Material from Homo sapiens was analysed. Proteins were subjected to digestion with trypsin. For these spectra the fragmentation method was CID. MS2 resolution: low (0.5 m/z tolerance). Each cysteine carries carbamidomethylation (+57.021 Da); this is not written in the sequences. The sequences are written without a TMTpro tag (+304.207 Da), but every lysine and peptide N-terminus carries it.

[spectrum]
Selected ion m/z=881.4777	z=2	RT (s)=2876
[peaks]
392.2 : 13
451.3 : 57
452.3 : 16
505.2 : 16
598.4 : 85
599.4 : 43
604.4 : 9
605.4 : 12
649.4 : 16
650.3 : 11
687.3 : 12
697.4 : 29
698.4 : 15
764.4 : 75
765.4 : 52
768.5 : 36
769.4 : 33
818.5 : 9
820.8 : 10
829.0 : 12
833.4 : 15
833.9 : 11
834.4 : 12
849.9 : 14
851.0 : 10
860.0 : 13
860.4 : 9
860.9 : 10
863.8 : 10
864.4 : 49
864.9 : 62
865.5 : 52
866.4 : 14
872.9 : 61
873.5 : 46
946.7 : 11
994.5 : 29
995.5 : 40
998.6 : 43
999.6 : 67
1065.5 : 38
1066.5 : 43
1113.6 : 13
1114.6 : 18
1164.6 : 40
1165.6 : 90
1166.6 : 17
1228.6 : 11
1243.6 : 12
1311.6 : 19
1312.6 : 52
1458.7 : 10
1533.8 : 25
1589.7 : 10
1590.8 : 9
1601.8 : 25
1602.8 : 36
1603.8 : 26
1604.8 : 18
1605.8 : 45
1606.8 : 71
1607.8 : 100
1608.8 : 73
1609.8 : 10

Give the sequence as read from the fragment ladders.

The precursor at m/z 881.4777 with charge 2+ has a neutral mass of 1760.941 Da.

Reading the y ions from the C-terminus, with water plus a proton (19.018) as the start:
y1 451.3: +432.3 = K(+304.21)
y2 598.4: +147.1 = F
y3 697.4: +99.0 = V
y4 768.5: +71.1 = A
y6 998.6: +230.1 = possibly D + D, or E + T, or M + V
y7 1113.6: +115.0 = D
Subtract the last y ion from the whole peptide (MH+): 648.3 = unidentified residues

b series, N-terminal residue first, counted from a proton (1.007):
b1 392.2: +391.2 = S with the terminal +304.21
b3 649.4: +257.2 = possibly A + W, or C(+57.02) + P, or E + Q, or R + T
b4 764.4: +115.0 = D
b5 865.5: +101.1 = T
b6 994.5: +129.0 = E
b7 1065.5: +71.0 = A
b8 1164.6: +99.1 = V
b9 1311.6: +147.0 = F
From the final b ion to the full peptide (MH+, water subtracted): 432.3 = K(+304.21)

That gives S<gap 257.2>DTEAVFK; these steps do not settle the rest.

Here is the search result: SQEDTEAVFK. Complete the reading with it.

Gap 257.2 -> QE (257.101)
Whole peptide: calculated 1760.944 Da, measured 1760.941.

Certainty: 99%
Peak assignments: b1 392.2, y1 451.3, y1 13C 452.3, y2 598.4, y2 13C 599.4, b3 649.4, y3 697.4, y3 13C 698.4, b4 764.4, y4 768.5, b5 865.5, b5 13C 866.4, p-17^2 873.5, b6 994.5, y6 998.6, b7 1065.5, y7 1113.6, b8 1164.6, b9 1311.6